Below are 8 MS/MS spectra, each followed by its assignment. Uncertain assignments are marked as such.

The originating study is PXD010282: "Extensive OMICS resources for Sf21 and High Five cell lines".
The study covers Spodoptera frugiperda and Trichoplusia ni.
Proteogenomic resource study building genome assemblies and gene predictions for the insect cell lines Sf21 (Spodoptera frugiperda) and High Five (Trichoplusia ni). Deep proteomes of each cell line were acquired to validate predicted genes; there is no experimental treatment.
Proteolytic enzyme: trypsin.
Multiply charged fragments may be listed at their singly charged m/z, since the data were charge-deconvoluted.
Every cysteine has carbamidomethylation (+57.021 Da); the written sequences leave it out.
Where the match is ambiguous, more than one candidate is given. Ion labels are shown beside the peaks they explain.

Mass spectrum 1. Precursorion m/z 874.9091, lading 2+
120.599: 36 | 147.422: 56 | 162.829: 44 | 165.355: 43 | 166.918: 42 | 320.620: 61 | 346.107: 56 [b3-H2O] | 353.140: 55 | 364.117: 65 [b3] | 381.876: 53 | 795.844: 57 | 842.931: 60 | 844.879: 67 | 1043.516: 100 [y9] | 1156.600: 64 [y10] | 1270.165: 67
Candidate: DTM[Oxidation]TQISNHETSQLK, 60%

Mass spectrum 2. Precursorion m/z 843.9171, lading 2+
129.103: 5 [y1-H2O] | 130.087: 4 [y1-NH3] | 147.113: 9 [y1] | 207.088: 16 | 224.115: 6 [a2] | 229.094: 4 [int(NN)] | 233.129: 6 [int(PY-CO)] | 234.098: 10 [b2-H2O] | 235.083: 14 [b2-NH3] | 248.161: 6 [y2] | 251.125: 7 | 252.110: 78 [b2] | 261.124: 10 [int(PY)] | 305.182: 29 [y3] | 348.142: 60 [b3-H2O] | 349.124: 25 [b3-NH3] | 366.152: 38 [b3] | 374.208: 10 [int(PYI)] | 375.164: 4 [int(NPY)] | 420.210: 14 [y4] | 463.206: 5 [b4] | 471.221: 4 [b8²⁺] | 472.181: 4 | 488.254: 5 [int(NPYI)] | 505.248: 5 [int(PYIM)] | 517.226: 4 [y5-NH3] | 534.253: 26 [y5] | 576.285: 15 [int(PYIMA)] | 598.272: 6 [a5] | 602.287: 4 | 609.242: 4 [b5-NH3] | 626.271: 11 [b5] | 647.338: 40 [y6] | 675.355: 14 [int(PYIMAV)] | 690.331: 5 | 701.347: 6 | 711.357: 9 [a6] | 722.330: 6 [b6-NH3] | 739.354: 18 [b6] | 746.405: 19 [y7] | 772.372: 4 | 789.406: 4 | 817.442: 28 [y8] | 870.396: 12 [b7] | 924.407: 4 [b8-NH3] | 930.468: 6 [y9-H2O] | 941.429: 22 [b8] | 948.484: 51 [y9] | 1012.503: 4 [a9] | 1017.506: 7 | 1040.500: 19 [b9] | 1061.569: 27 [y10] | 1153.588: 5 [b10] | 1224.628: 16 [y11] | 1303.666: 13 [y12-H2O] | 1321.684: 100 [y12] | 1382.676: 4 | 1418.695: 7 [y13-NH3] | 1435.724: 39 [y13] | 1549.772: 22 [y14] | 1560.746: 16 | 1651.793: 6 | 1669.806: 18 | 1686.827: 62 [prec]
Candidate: HNNPYIMAVLNDGTK, 99%
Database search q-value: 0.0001

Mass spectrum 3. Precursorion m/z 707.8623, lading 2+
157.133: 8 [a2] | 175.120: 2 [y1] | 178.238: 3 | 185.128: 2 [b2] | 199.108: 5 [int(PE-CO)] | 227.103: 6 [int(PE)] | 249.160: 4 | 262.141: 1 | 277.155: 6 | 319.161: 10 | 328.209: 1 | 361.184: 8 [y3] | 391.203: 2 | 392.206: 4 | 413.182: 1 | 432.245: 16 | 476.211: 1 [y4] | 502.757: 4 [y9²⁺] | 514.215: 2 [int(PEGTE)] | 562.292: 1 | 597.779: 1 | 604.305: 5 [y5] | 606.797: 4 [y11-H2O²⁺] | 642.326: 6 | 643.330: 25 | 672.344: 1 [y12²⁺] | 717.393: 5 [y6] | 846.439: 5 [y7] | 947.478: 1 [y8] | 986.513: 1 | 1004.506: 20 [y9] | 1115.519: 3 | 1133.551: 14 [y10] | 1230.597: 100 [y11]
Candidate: ALPEGTEIKDGER, 99%
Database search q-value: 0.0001

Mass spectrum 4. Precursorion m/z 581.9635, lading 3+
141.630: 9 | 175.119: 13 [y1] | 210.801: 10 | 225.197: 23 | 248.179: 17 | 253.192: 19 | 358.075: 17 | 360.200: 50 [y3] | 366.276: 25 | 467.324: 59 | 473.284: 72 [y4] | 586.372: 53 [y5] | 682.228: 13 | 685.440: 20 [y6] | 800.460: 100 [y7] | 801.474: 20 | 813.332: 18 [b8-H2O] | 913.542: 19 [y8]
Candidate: EDATADDLIDVILANR, 90%
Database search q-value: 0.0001

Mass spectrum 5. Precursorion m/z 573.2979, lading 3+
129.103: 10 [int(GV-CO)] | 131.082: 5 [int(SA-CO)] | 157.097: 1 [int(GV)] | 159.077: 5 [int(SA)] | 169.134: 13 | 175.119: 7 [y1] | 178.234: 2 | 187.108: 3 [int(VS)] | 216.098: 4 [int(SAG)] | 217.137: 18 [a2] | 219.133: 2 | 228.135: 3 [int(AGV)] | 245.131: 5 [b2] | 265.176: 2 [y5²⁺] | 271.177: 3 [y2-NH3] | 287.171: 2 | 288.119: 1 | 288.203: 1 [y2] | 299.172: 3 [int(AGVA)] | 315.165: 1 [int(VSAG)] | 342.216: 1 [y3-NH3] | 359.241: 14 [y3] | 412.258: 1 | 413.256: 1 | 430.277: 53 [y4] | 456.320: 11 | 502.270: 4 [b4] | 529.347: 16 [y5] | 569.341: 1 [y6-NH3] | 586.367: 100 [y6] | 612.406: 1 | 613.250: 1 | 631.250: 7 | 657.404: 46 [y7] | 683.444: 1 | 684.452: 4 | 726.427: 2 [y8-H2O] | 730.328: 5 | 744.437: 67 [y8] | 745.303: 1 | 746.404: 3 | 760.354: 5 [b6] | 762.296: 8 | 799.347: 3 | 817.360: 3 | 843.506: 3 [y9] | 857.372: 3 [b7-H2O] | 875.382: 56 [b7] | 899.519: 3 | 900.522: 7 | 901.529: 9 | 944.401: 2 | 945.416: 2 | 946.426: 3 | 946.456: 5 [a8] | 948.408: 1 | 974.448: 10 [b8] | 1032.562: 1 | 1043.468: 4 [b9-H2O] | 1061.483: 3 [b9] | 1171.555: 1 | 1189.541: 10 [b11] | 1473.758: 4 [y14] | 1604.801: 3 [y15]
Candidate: IMKEEEDVSAGVAAIR, 99%
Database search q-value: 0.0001

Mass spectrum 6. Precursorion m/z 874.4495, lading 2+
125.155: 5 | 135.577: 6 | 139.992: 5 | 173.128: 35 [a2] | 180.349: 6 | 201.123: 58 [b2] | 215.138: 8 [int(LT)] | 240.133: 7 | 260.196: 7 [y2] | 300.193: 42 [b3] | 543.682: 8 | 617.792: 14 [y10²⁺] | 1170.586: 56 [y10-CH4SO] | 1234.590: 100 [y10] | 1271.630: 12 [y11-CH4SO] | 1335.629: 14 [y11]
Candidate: SLVLTPQEDM[Oxidation]ATWLK, 90%
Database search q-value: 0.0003

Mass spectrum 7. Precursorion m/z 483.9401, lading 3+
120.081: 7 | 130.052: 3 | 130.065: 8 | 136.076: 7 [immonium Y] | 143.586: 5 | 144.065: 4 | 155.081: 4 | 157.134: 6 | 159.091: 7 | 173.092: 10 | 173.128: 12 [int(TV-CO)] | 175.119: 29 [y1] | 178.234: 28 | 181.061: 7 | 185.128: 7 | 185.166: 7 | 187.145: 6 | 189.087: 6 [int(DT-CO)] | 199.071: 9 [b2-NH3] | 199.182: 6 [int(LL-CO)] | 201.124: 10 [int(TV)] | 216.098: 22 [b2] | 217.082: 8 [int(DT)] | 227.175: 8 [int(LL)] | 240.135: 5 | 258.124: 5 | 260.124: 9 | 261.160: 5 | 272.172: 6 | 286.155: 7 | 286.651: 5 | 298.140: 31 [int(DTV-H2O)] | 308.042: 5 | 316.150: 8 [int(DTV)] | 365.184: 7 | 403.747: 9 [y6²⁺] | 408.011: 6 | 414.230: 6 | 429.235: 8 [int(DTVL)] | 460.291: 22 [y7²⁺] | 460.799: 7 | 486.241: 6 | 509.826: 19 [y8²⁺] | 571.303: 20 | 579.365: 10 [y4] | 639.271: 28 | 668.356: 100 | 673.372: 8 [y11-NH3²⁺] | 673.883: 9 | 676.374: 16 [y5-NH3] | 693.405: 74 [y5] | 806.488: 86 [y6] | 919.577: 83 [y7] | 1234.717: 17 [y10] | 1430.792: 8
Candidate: SQDTVLLNLYKR, 99%
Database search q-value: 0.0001

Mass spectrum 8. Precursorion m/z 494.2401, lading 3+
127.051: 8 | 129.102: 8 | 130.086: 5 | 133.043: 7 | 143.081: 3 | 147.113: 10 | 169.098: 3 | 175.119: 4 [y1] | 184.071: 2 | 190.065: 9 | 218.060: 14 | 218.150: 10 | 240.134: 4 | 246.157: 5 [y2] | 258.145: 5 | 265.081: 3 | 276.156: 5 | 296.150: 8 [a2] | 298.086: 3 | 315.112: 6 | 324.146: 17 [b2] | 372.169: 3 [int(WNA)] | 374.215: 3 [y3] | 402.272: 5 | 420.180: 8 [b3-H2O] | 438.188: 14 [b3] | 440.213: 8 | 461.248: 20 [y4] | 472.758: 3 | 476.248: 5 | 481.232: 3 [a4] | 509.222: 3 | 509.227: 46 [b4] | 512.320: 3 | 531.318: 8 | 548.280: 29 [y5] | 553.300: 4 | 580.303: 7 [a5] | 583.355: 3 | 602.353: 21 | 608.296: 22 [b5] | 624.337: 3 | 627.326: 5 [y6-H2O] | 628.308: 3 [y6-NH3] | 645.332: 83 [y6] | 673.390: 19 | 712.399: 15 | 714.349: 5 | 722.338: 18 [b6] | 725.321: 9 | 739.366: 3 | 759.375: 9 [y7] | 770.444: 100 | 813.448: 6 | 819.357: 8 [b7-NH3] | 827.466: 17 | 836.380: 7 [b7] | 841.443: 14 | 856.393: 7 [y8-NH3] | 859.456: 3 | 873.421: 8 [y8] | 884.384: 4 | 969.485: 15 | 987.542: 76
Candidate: HWNAVNNPSSQAR, 99%
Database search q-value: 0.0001